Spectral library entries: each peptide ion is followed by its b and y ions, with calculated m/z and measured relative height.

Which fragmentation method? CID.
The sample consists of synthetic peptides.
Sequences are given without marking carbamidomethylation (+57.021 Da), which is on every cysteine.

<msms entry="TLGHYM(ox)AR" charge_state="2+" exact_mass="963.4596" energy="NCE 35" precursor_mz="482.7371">
<mass>375.67 750.34 556.25 347.16 432.21 409.22 393.19 693.31 215.14 572.28 246.16 272.16 719.32 790.36 175.12</mass>
<h>100 50 37 23 16 10 7 7 6 4 2 2 2 2 1</h>
<annotation>"y6++" "y6" "y4" "y5++" "y7++" "b4" "y3" "y5" "b2" "b5" "y2" "b3" "b6" "b7" "y1"</annotation>
</msms>

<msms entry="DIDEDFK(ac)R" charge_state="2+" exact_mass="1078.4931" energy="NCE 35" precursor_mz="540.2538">
<mass>851.39 607.32 229.12 736.36 492.29 426.20 473.19 344.15 345.22 588.21 735.28 905.39 175.12 482.74</mass>
<h>100 32 23 19 17 13 13 12 12 8 6 5 3 2</h>
<annotation>"y6" "y4" "b2" "y5" "y3" "y6++" "b4" "b3" "y2" "b5" "b6" "b7" "y1" "y7++"</annotation>
</msms>

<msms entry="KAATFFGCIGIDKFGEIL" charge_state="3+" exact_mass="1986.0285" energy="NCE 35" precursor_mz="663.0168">
<mass>871.93 928.47 929.97 821.44 583.80 991.55 807.41 641.32 705.37 498.75 996.50 245.19 496.28 578.32 706.41 778.90 883.41 934.52 467.77 519.29 527.26 552.82 1053.52 808.41</mass>
<h>100 87 21 12 8 8 6 5 5 4 4 3 3 3 3 3 3 3 2 2 2 2 2 1</h>
<annotation>"b16++" "b17++" "y17++" "y7" "b11++" "y9" "b15++" "b12++" "b13++" "b9++" "b9" "y2" "y9++" "y5" "y6" "b14++" "b8" "y8" "y8++" "b5" "b10++" "y10++" "b10" "y14++"</annotation>
</msms>

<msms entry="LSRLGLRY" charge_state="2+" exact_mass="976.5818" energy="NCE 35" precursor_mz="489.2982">
<mass>398.76 621.37 796.52 182.08 508.29 640.41 357.22 201.12 320.71 389.24 470.31 338.18 432.76 451.27</mass>
<h>100 50 39 33 33 28 22 11 11 11 11 6 6 6</h>
<annotation>"b7++" "y5" "b7" "y1" "y4" "b6" "b3" "b2" "b6++" "y6++" "b4" "y2" "y7++" "y3"</annotation>
</msms>

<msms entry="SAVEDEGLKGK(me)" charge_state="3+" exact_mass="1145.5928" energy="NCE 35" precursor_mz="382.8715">
<mass>494.77 445.23 159.08 323.20 258.14 530.29</mass>
<h>100 22 10 6 4 3</h>
<annotation>"y9++" "y8++" "b2" "y6++" "b3" "y10++"</annotation>
</msms>

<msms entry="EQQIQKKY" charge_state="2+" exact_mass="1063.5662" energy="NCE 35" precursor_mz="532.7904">
<mass>442.25 310.18 468.27 438.27 679.41 566.33 807.47 182.08 386.17 627.31 258.11 499.25 755.40 883.50 404.24 340.21</mass>
<h>100 46 46 40 28 25 24 22 22 21 18 16 15 10 9 6</h>
<annotation>"b7++" "y2" "y7++" "y3" "y5" "y4" "y6" "y1" "b3" "b5" "b2" "b4" "b6" "b7" "y6++" "y5++"</annotation>
</msms>

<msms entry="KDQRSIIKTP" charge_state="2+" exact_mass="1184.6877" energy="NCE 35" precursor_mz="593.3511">
<mass>535.82 485.30 571.38 471.79 969.58 528.29 942.57 529.30 841.49 814.51 1057.60 217.12 244.13 345.21 658.41 728.40 1070.63 421.25 458.30 615.32</mass>
<h>100 52 52 43 26 22 22 17 17 13 13 9 9 9 9 9 9 4 4 4</h>
<annotation>"b9++" "b8++" "y5" "y8++" "b8" "b4" "y8" "y9++" "b7" "y7" "y9" "y2" "b2" "y3" "y6" "b6" "b9" "b7++" "y4" "b5"</annotation>
</msms>

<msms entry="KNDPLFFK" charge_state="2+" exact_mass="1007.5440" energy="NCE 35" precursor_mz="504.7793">
<mass>651.39 358.17 880.46 862.45 766.41 715.38 294.18 441.25 284.66 147.11 440.73 455.22 568.31 243.15 431.73 228.12 554.33 326.20</mass>
<h>100 71 71 29 25 15 13 12 8 7 7 6 6 5 5 2 2 1</h>
<annotation>"y5" "b3" "y7" "b7" "y6" "b6" "y2" "y3" "b5++" "y1" "y7++" "b4" "b5" "b2" "b7++" "b4++" "y4" "y5++"</annotation>
</msms>

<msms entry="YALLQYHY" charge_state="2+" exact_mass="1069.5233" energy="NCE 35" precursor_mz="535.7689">
<mass>836.43 723.35 235.11 610.26 348.19 482.20 454.24 418.72 461.28 445.23 589.33 907.47 889.46 319.14 182.08 752.40</mass>
<h>100 73 58 53 38 31 22 21 17 14 13 11 9 8 6 3</h>
<annotation>"y6" "y5" "b2" "y4" "b3" "y3" "y7++" "y6++" "b4" "b7++" "b5" "y7" "b7" "y2" "y1" "b6"</annotation>
</msms>